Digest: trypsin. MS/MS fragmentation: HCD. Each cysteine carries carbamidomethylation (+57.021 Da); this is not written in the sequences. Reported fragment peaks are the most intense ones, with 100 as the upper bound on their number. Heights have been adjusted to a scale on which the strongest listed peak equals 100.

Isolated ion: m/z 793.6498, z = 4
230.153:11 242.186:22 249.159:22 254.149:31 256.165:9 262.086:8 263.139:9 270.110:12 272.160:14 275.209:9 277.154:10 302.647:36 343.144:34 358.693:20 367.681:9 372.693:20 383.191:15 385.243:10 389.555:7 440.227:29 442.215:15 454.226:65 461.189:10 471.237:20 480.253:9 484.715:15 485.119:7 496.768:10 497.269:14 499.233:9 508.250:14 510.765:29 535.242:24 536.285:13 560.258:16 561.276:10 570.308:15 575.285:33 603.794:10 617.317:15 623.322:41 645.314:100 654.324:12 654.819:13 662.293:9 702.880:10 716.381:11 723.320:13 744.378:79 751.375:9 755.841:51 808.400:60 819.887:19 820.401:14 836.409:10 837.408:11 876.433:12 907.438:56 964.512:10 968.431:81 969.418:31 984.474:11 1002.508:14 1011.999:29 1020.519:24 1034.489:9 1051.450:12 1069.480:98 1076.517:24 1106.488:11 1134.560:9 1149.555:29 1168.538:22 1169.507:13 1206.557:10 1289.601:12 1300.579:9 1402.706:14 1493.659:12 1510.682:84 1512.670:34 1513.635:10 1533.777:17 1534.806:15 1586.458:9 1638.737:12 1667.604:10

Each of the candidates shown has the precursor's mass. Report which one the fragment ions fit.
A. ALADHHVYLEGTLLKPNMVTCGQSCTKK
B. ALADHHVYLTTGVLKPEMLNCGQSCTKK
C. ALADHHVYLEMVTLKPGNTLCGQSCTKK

The answer is A. Count of matched b and y ions: 31 for A, 17 for B and 20 for C.

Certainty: 0.99
Peak annotations:
645.314	b6+
1069.480	y9+
1510.682	y13+
968.431	y8+
744.378	b7+
454.226	b8++
808.400	y7+
907.438	b8+
755.841	y13++
623.322	y5+
343.144	internal PNM
575.285	b10++
254.149	internal GTL-H2O
510.765	b9++
1011.999	y18++
1149.555	b10+
1020.519	b9+
535.242	y9++
1076.517	y19++
1168.538	y10+
249.159	internal YL-CO
242.186	internal LK
372.693	b7++
471.237	internal KPNM
819.887	y14++
1533.777	b14+
484.715	y8++
617.317	a6+
442.215	internal PNMV
1402.706	b13-H2O+
1002.508	b18++
508.250	b5+
272.160	internal GTL
536.285	y4+
654.324	b12++
876.433	y15++
1493.659	y13-NH3+
1051.450	y9-H2O+
716.381	a7+
461.189	internal ADHH
277.154	internal YL
603.794	b11++
385.243	internal GTLL
751.375	y6+
275.209	y2+
480.253	a5+
367.681	y6-NH3++
256.165	b3+
263.139	internal VY
262.086	internal TC